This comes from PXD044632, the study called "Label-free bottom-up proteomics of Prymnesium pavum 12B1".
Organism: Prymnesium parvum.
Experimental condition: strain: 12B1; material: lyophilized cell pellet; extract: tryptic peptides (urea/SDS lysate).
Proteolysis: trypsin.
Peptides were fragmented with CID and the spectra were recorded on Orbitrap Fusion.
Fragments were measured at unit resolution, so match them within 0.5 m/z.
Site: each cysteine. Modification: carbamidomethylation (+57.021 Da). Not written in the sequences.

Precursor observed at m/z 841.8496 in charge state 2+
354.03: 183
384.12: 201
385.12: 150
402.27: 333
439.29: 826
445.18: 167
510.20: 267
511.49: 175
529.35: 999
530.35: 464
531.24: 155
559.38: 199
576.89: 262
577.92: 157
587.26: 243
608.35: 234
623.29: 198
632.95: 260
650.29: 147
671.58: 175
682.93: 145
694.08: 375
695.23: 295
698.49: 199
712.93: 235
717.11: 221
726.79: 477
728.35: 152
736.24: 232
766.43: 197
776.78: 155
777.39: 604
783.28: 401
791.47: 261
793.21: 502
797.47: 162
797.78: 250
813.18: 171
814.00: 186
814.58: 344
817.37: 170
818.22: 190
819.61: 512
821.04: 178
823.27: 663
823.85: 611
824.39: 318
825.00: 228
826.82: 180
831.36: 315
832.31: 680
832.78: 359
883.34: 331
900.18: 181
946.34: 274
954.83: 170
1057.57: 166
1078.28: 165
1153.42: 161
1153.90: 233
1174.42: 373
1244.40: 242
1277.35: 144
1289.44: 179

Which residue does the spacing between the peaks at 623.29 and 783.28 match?
The observed gap, 159.99, agrees with the residue mass of cysteine (C) with carbamidomethylation, 160.03.

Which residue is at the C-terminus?
Residue: lysine (K).

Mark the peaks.
439.29,y3
510.20,y4
623.29,y5
726.79,y11(2+)
783.28,y6
791.47,y12(2+)
832.78,precursor-18(2+)
900.18,b7
946.34,y7
1174.42,y9
1244.40,b10
1289.44,y10

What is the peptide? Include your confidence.
TEYDNNYCLAYEK [near certain]

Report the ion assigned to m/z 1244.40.
The ion b10 accounts for m/z 1244.40: the first 10 residues (TEYDNNYCLA), charge 1+.

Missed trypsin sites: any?
No.

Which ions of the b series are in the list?
b7 and b10.